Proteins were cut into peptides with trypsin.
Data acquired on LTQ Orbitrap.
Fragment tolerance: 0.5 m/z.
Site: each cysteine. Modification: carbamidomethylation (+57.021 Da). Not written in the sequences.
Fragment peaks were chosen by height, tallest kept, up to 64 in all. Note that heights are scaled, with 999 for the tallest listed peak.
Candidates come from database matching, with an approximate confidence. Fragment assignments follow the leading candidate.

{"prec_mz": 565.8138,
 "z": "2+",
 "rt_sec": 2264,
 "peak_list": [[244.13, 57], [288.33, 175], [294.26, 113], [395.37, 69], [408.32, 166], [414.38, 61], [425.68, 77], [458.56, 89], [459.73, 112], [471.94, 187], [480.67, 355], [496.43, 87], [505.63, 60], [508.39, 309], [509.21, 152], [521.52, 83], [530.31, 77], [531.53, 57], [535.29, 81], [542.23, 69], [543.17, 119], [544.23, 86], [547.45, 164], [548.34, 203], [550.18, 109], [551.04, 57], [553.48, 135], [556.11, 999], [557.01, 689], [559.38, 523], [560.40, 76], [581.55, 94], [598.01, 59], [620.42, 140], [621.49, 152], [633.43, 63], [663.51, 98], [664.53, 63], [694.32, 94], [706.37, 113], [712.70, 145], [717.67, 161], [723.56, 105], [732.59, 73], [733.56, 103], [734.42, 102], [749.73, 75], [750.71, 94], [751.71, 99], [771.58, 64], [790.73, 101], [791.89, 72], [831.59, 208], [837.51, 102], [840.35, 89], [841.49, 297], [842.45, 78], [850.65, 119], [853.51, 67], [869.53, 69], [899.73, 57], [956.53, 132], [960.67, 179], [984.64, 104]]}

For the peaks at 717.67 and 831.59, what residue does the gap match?
Difference 113.92, in line with asparagine (N) (residue mass 114.04).

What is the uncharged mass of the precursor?
(m/z − 1.00728) × 2 = 1129.613 Da.

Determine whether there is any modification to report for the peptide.
No, none to report.

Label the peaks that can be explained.
294.26 y2
408.32 y3
521.52 y4
620.42 y5
717.67 y6
831.59 y7
960.67 y8
480.67 y8++
414.38 b4
723.56 b7
837.51 b8
984.64 b9

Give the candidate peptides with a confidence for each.
  GIENPVINFK (99%)